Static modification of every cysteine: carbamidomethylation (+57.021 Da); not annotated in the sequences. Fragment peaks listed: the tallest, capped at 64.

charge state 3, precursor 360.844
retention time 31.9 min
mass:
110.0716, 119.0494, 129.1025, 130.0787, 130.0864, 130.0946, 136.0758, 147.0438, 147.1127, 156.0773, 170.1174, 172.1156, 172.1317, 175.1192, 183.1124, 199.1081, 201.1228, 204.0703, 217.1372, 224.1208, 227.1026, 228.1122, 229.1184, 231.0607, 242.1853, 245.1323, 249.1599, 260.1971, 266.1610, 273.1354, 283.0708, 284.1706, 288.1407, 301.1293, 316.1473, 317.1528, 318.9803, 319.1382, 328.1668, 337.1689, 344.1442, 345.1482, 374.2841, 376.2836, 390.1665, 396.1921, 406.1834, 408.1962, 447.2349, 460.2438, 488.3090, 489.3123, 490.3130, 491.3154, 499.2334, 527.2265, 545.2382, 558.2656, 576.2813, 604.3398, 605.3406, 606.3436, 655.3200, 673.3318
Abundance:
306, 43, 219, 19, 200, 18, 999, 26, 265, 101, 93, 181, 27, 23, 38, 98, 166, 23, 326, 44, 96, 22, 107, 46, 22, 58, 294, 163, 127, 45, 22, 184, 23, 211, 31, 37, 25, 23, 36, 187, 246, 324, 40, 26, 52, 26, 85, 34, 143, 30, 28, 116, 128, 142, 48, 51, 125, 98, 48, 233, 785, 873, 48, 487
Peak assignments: immonium H 110.0716, y_1-18 129.1025, y_1-17 130.0864, immonium Y 136.0758, y_1 147.1127, a_2 217.1372, y_3^2 224.1208, b_2 245.1323, y_2-18 266.1610, y_2 284.1706, y_5-18^2 328.1668, y_5^2 337.1689, internal YPE 390.1665, b_3 408.1962, y_3 447.2349, internal PEYH 527.2265, y_4-18 558.2656, y_4 576.2813, y_5-18 655.3200, y_5 673.3318
Rank 1: MLYPEYHK
Probability: 0.99
Molecular formula: C51H73N11O13S | Cleavages seen: 6 of 7 | Protein match: Oxidative stress-induced growth inhibitor 1 (OSGIN1, Q9UJX0) | Position in protein: 332-339 | Residues the ladder does not order: M1-L2

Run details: Species of origin: Homo sapiens. enzyme=trypsin. These are HCD spectra.